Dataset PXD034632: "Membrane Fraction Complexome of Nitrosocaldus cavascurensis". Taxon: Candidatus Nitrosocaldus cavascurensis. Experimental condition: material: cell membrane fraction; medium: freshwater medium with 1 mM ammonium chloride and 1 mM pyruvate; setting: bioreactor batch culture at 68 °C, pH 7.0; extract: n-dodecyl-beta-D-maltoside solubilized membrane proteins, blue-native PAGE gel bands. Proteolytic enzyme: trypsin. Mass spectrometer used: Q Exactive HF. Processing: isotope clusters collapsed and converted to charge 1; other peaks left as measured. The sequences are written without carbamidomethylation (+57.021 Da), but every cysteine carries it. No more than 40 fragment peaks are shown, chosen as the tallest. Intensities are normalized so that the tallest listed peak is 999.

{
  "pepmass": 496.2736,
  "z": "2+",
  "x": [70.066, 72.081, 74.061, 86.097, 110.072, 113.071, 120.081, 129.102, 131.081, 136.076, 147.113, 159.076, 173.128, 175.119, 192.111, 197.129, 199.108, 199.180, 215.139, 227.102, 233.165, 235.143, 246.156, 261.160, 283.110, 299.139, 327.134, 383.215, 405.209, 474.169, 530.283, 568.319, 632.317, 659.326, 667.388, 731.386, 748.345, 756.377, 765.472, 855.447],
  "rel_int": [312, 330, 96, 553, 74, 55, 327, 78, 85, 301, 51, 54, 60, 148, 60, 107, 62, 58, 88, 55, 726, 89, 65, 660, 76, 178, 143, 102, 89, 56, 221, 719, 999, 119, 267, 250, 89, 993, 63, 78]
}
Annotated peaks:
175.119	y1
632.317	y5
731.386	y6
261.160	b2
568.319	y5-CH4SO
667.388	y6-CH4SO
233.165	a2
197.129	VP internal
70.066	immonium P
72.081	immonium V
86.097	immonium L/I
120.081	immonium F
Suggested sequence: FIVPVNM[Oxidation]R (very likely, 90%)
PTMs: oxidation on M7
Precursor error: +0.6 ppm
Explained intensity: 60%
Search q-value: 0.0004
Protein: Putative 30S ribosomal protein S24e (NCAV_1220, A0A2K5ARX4)
Precursor neutral mass: 990.533 Da